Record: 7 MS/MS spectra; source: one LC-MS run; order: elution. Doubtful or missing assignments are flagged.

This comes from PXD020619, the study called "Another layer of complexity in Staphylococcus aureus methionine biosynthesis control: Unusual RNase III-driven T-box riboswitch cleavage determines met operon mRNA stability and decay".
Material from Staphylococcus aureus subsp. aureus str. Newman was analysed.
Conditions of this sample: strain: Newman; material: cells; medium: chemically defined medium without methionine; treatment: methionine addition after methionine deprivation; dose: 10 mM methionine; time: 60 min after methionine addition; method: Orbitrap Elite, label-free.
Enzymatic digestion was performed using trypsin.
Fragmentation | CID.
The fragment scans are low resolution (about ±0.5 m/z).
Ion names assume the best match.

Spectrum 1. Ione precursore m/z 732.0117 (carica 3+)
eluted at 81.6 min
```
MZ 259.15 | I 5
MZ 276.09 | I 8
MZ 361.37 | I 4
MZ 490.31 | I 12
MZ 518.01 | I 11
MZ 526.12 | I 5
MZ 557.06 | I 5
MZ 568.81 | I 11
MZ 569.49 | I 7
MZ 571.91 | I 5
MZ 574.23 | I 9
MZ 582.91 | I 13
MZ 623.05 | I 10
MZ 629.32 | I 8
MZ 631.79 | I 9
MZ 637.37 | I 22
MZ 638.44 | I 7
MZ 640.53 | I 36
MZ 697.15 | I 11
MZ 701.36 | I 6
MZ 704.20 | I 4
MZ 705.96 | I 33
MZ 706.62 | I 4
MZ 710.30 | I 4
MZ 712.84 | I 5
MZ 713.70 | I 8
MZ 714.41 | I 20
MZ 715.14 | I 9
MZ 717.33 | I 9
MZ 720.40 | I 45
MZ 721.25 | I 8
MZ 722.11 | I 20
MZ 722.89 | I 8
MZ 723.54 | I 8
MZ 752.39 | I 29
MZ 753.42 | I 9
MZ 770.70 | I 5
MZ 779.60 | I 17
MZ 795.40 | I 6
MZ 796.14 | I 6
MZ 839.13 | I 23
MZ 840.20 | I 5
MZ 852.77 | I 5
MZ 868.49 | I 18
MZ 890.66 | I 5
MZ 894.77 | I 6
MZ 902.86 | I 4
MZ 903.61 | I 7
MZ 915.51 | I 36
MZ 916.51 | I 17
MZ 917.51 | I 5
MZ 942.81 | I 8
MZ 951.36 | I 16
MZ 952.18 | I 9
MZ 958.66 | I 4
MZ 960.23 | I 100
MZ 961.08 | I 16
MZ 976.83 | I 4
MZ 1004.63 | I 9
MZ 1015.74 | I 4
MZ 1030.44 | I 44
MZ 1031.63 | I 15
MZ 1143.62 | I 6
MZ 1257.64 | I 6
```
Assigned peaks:
| m/z | ion |
|---|---|
| 259.15 | b2-17 |
| 276.09 | b2 |
| 361.37 | y3 |
| 490.31 | y4 |
| 582.91 | b9^2 |
| 629.32 | y10^2 |
| 631.79 | b10-17^2 or b10-18^2 |
| 637.37 | y5 |
| 638.44 | y5 iso1 |
| 640.53 | b10^2 |
| 722.11 | y11^2 or b11^2 |
| 752.39 | y6 or b6 |
| 779.60 | b12^2 |
| 795.40 | y12^2 |
| 839.13 | y13^2 |
| 915.51 | y7 |
| 916.51 | y7 iso1 |
| 960.23 | y15^2 |
| 1030.44 | y8 |
| 1031.63 | y8 iso1 |
| 1143.62 | y9 |
| 1257.64 | y10 |
Proposed peptides:
#1 FQNQSFK[Carbamidomethyl]NLDYDFESVR	75%

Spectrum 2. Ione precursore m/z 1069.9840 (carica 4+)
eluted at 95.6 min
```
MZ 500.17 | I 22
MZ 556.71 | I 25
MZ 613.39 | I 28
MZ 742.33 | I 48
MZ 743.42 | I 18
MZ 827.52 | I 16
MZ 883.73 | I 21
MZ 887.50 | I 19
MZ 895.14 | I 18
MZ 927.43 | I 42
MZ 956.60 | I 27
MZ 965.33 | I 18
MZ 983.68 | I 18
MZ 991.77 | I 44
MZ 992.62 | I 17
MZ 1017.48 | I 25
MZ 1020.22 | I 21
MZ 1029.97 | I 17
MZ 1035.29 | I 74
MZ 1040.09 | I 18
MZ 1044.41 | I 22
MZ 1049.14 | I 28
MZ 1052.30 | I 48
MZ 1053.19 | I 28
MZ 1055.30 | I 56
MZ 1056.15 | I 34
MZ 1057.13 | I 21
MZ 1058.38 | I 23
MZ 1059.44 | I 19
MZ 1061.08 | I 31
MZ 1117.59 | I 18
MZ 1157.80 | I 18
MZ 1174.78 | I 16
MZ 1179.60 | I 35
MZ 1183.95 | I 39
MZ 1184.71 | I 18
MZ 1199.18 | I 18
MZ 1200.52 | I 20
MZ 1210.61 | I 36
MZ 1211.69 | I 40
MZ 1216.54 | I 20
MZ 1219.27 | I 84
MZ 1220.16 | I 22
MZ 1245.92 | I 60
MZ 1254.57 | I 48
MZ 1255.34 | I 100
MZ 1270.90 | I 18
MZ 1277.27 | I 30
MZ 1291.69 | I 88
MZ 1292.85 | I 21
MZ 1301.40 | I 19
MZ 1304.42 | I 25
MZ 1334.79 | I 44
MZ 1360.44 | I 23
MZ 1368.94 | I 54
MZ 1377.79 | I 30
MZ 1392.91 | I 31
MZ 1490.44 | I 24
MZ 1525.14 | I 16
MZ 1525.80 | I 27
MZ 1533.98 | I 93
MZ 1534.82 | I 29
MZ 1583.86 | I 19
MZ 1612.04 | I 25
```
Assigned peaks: nothing assigned
Proposed peptides: no reliable match

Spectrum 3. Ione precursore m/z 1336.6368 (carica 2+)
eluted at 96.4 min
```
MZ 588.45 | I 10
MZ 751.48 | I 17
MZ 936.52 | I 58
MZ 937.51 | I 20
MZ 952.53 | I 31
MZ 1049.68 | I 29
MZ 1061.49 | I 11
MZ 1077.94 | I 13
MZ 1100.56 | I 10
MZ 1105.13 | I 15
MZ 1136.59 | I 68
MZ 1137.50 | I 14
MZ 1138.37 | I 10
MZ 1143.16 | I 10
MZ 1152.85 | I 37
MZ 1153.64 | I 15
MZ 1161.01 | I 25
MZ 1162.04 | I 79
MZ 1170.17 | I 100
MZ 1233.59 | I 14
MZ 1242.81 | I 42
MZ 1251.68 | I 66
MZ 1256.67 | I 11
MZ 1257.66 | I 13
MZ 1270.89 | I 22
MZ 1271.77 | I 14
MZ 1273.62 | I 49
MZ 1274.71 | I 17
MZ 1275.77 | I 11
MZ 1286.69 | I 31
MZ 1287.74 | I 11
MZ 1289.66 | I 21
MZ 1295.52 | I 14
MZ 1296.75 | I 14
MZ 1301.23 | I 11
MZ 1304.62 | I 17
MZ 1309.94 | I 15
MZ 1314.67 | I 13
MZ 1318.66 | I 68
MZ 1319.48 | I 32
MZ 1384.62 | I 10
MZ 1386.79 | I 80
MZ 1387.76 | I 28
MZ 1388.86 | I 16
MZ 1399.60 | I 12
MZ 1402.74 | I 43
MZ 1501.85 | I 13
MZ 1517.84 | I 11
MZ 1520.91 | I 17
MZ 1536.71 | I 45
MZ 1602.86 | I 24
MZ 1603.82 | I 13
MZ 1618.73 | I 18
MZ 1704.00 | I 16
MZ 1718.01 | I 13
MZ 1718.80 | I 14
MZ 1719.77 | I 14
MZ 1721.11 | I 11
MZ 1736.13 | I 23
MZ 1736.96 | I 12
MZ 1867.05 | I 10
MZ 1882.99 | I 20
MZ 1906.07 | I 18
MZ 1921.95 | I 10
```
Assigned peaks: nothing assigned
Proposed peptides: unidentified

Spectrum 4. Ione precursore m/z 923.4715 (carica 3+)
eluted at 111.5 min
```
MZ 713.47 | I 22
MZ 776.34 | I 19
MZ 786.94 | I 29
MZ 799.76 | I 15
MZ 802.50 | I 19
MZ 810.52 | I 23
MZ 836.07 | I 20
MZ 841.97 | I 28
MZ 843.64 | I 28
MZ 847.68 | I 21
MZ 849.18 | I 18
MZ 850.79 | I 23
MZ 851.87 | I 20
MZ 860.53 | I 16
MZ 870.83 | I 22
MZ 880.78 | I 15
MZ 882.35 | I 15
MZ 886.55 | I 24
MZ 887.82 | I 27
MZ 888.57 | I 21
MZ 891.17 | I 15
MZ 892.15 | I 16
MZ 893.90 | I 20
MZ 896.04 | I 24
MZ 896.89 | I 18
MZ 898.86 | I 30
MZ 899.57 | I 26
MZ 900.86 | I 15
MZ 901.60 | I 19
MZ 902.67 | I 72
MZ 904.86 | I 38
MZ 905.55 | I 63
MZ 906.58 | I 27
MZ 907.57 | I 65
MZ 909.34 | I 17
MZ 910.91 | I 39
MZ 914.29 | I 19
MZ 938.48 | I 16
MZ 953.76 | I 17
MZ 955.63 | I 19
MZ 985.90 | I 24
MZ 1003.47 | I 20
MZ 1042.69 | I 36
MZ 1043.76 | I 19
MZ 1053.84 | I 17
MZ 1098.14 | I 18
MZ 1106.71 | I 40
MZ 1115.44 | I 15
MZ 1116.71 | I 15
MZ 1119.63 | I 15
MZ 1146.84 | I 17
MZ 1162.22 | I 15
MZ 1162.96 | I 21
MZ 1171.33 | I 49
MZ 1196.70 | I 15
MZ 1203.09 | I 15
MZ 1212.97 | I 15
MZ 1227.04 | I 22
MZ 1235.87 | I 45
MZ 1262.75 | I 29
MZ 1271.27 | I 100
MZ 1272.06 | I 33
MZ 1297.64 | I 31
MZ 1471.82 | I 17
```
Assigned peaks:
| m/z | ion |
|---|---|
| 713.47 | y12^2 |
| 786.94 | y13^2 |
| 843.64 | y14^2 |
| 907.57 | y15^2 |
| 985.90 | y17^2 |
| 1042.69 | y18^2 |
| 1106.71 | y19^2 |
| 1171.33 | y20^2 |
| 1196.70 | b11 |
| 1235.87 | y21^2 |
| 1271.27 | y22^2 |
| 1297.64 | y11 |
| 1471.82 | b13 |
Proposed peptides:
#1 [Carbamidomethyl]-GLAEEQNGVQLM[Oxidation]KPIDNLDNLLDR	65%

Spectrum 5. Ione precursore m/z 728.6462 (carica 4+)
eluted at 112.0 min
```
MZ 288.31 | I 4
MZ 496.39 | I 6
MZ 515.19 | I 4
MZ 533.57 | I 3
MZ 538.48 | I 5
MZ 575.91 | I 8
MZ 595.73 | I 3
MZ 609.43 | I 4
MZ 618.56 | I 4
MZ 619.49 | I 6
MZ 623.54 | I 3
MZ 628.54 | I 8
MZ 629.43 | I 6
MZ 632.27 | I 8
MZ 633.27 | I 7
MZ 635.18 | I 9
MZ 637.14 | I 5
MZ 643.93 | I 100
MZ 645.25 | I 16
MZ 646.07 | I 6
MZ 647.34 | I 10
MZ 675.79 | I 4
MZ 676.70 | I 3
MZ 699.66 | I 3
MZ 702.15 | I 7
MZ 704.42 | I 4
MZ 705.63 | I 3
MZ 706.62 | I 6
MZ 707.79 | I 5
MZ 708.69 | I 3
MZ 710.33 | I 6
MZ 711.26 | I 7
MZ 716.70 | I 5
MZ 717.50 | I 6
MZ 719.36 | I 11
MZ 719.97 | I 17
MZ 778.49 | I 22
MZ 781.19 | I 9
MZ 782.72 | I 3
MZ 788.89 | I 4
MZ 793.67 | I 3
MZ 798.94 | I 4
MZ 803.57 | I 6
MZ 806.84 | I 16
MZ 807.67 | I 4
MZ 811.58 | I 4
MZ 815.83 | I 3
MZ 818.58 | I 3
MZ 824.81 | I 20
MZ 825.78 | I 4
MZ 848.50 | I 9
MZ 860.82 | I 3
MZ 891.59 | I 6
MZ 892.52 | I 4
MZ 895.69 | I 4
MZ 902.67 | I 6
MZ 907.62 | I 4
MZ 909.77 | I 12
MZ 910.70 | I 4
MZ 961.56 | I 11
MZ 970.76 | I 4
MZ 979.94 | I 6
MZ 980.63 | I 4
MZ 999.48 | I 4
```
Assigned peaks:
| m/z | ion |
|---|---|
| 575.91 | b10^2 |
| 645.25 | y13^2 |
| 781.19 | y16^2 |
| 824.81 | y17^2 |
| 909.77 | y19^2 |
Proposed peptides:
#1 LGFKEM[Oxidation]EEIGLSTGLPLVLHGGTGIPTK selected as M+1	80%

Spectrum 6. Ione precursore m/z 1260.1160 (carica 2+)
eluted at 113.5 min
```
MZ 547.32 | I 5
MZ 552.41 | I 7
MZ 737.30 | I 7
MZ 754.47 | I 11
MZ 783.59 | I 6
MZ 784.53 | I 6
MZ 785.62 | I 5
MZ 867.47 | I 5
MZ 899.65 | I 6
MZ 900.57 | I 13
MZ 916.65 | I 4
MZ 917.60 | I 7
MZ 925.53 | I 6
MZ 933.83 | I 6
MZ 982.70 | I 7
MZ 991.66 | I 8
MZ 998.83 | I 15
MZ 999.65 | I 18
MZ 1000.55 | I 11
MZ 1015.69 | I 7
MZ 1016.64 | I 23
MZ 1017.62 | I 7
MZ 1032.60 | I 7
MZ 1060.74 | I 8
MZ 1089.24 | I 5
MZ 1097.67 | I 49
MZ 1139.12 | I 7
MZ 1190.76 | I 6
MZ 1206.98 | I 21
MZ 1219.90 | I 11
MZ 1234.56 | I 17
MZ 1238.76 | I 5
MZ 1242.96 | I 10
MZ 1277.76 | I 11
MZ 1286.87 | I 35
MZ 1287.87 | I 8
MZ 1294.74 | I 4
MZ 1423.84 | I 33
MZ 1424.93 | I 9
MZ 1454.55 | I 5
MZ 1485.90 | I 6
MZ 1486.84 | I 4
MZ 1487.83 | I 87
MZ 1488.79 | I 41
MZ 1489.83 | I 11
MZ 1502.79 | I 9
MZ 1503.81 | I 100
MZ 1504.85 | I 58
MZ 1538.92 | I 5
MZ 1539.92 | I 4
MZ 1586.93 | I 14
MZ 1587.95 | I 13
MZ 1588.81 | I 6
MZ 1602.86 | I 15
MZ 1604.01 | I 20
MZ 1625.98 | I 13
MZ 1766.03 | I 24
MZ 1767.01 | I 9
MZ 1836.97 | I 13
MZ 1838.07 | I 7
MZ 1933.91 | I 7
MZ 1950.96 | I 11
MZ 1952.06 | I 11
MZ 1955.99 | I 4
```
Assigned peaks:
| m/z | ion |
|---|---|
| 547.32 | y5 |
| 552.41 | b6-17 |
| 737.30 | b8-17 |
| 754.47 | b8 |
| 899.65 | b9-18 |
| 900.57 | b9-17 |
| 917.60 | b9 |
| 999.65 | b10-17 |
| 1000.55 | b10-17 iso1 |
| 1016.64 | b10 |
| 1017.62 | b10 iso1 |
| 1139.12 | y20^2 |
| 1190.76 | y10 |
| 1277.76 | y11 |
| 1485.90 | y13-18 |
| 1503.81 | y13 |
| 1504.85 | y13 iso1 |
| 1602.86 | y14 |
| 1766.03 | y15 |
| 1767.01 | y15 iso1 |
| 1836.97 | y16 |
| 1838.07 | y16 iso1 |
| 1933.91 | y17-17 |
| 1950.96 | y17 |
| 1952.06 | y17 iso1 |
| 1955.99 | b18-17 |
Proposed peptides:
#1 GNAQVVNAYVP[Oxidation]LSEM[Oxidation]FGYATSLR	40%

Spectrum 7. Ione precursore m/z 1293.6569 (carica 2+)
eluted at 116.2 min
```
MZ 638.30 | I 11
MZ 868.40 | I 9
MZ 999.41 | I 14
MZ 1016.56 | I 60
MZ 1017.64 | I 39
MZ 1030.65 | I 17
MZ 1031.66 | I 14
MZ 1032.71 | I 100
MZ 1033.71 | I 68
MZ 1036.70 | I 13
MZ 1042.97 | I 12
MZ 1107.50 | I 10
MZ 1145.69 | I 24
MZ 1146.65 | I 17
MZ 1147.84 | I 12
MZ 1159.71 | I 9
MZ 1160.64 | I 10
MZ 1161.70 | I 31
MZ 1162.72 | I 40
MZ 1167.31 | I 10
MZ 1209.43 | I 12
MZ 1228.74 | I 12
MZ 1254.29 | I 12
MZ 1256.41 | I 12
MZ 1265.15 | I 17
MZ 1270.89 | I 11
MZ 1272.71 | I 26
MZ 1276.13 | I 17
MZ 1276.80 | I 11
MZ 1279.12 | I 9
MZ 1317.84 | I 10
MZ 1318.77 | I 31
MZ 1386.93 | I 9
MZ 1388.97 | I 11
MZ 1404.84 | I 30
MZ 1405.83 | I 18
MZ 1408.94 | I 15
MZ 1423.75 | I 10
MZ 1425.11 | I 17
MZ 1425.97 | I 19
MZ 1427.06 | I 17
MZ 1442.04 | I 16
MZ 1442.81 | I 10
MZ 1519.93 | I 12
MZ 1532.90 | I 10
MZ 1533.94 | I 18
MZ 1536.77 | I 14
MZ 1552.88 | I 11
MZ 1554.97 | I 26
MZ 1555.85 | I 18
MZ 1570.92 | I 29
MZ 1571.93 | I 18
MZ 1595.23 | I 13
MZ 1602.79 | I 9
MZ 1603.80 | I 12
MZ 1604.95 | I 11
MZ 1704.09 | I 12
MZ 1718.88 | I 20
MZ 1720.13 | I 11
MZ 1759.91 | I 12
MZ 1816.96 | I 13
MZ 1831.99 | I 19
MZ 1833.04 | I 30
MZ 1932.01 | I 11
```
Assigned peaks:
| m/z | ion |
|---|---|
| 1016.56 | y18^2 |
| 1032.71 | y8 |
| 1033.71 | y8 iso1 |
| 1036.70 | b11-18 |
| 1161.70 | y9 |
| 1317.84 | y11 |
| 1404.84 | y12 |
| 1405.83 | y12 iso1 |
| 1408.94 | b15-17 |
| 1425.97 | b15 |
| 1427.06 | b15 iso1 |
| 1532.90 | y13 |
| 1554.97 | b16 |
| 1555.85 | b16 iso1 |
| 1603.80 | y14 |
| 1604.95 | y14 iso1 |
| 1718.88 | y15 |
| 1831.99 | y16 |
Proposed peptides:
#1 VLDGAVTVLDAQSGVEPQTETVW[Oxidation]R	20%
#2 VLDGAVTVLDAQSGVEP[Oxidation]QTETVWR	5%
The peaks do not settle the modification site.